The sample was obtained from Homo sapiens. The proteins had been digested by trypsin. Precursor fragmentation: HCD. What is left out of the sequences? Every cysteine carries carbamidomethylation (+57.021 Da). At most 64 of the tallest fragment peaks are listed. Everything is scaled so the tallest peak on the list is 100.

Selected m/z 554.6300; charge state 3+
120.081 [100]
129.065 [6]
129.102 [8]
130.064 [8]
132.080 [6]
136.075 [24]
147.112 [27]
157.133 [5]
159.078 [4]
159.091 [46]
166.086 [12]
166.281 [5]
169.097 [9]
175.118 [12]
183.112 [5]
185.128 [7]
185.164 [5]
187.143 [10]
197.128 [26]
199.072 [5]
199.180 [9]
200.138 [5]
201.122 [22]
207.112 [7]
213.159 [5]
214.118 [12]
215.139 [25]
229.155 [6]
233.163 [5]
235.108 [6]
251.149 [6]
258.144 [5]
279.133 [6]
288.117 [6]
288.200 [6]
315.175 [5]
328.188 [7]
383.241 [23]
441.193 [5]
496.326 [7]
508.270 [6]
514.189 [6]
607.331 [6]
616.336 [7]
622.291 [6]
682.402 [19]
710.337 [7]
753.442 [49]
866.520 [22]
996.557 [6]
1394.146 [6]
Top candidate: VNFSEAFIAWIHVK picked at isotope +1
Chance of being right: 0.85
Could also be: VN(deam)FSEAFIAWIHVK (0.05)
Modifications: none
Molecular formula: C81H117N19O19
Backbone bonds with an ion: 8 of 13
Species: Homo sapiens
Observed mass: 1660.868 Da (M+1 peak)
Annotated peaks (first sequence): {"120.081": "imm F", "753.442": "y6", "159.091": "imm W", "147.112": "y1", "383.241": "y3", "866.520": "y7", "682.402": "y5", "214.118": "b2", "129.102": "y1-H2O", "207.112": "int. FS-CO", "496.326": "y4", "185.128": "int. IA", "607.331": "y10++", "288.117": "int. SEA", "229.155": "y2-NH3", "251.149": "int. IH", "996.557": "y8-NH3", "235.108": "int. FS", "157.133": "int. IA-CO"}